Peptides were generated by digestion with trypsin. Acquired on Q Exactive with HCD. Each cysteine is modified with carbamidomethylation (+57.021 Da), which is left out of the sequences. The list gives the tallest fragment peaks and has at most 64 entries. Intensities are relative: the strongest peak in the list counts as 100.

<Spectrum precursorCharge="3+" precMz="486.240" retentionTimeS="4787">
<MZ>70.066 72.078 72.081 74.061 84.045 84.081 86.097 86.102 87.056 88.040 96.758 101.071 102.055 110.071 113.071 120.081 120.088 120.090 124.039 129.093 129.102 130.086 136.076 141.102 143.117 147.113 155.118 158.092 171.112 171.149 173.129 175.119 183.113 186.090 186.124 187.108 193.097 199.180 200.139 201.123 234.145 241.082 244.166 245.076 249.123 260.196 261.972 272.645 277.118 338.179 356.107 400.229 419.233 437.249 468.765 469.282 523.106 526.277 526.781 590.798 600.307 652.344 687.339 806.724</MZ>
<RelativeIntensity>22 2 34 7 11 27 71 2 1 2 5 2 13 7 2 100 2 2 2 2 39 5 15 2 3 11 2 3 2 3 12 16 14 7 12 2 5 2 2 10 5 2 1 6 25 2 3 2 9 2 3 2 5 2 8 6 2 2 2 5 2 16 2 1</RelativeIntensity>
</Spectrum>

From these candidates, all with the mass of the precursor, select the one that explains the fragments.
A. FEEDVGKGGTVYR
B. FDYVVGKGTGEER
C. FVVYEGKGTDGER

Answer: A

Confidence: very high
Fragment ions: 120.081 = F immonium | 72.081 = V immonium | 84.081 = K-NH3 immonium | 249.123 = a2 | 175.119 = y1 | 652.344 = y6 | 136.076 = Y immonium | 183.113 = int(TV-H2O) | 102.055 = E immonium | 173.129 = int(TV-CO) | 186.124 = int(GK) | 84.045 = E-H2O immonium | 201.123 = int(TV) | 277.118 = b2 | 468.765 = y9²⁺ | 74.061 = T immonium | 245.076 = int(ED) | 590.798 = y11²⁺ | 419.233 = y8²⁺ | 158.092 = y1-NH3 | 526.781 = y10²⁺ iso1 | 526.277 = y10²⁺ | 338.179 = y2 | 88.040 = D immonium | 437.249 = y3